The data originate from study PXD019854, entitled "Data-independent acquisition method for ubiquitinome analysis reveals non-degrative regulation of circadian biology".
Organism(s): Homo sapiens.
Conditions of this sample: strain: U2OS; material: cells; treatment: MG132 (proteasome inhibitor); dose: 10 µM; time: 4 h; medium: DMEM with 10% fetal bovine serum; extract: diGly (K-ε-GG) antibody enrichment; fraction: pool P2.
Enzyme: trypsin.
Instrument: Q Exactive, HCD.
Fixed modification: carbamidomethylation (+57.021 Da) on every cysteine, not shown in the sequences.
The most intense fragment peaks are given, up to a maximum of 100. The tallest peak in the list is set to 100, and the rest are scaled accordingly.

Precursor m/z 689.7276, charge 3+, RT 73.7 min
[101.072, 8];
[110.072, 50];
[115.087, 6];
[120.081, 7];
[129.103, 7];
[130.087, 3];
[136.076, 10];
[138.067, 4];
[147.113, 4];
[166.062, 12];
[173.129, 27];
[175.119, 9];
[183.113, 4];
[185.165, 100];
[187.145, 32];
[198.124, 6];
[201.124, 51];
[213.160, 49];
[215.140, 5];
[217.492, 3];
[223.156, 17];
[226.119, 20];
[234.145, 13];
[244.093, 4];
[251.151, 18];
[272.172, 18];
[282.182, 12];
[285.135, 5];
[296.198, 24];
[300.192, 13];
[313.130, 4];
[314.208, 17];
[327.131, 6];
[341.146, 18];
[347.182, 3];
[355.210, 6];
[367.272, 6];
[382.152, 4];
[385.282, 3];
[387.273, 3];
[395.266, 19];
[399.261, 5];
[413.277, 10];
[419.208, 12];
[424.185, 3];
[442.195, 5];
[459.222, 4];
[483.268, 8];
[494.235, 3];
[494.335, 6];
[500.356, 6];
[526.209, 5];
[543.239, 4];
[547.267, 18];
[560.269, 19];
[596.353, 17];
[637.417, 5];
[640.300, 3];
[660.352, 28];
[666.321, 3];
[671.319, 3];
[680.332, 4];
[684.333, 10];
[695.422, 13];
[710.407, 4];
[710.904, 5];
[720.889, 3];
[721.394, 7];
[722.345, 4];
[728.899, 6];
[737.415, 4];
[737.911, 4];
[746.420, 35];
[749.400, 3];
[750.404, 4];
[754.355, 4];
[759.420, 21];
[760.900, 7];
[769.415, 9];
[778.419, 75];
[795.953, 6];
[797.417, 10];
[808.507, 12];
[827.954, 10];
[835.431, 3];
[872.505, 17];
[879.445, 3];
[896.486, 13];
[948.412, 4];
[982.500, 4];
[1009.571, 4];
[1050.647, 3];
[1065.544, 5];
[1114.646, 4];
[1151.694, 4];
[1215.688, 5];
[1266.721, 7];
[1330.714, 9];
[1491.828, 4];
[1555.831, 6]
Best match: IVTVVPQDTK[+114.0429]LVLQM[+15.9949]PR
Assignment confidence: 99%
Modifications: a diglycine remnant of ubiquitin on K10 and oxidation on M15; Molecular formula: C91H159N25O27S; Theoretical neutral mass: 2066.1558 Da; Error: +2.5 ppm; Share of listed intensity explained: 68%; Bond coverage: 14 of 16; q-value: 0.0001; Taxon: Homo sapiens; Measured neutral mass: 2066.161 Da; Order not fixed by the main ion series: I1-V2, P6-Q7
Annotation: 175.119 = y1, 272.172 = y2, 419.208 = y3, 547.267 = y4, 660.352 = y5, 759.420 = y6, 872.505 = y7, 1114.646 = y8, 1215.688 = y9, 1330.714 = y10, 1555.831 = y12, 778.419 = y12²⁺, 827.954 = y13²⁺, 213.160 = b2, 314.208 = b3, 413.277 = b4, 355.210 = y3-CH4SO, 483.268 = y4-CH4SO, 596.353 = y5-CH4SO, 695.422 = y6-CH4SO, 808.507 = y7-CH4SO, 1050.647 = y8-CH4SO, 1151.694 = y9-CH4SO, 1266.721 = y10-CH4SO, 720.889 = y11-H2O²⁺, 1491.828 = y12-CH4SO, 746.420 = y12-CH4SO²⁺, 769.415 = y12-H2O²⁺, 795.953 = y13-CH4SO²⁺, 296.198 = b3-H2O, 395.266 = b4-H2O, 494.335 = b5-H2O, 185.165 = a2, 385.282 = a4, 173.129 = int VT-CO, 183.113 = int VT-H2O, 198.124 = int PQ-CO, 201.124 = int VT, 226.119 = int PQ, 244.093 = int QD, 282.182 = int VTV-H2O, 300.192 = int VTV, 341.146 = int PQD, 399.261 = int VTVV, 442.195 = int PQDT, 459.222 = int DTK[+114.0429], 684.333 = int PQDTK[+114.0429], 797.417 = int PQDTK[+114.0429]L, 101.072 = imm Q
Further peaks fit a co-eluting peptide: HLNEIDLFHCIDPNDSK, charge 3, m/z 689.66; its peaks: 147.113 = y1, 234.145 = y2, 251.151 = b2, 494.235 = b4, 560.269 = y5, 722.345 = b6, 835.431 = b7, 948.412 = y8, 982.500 = b8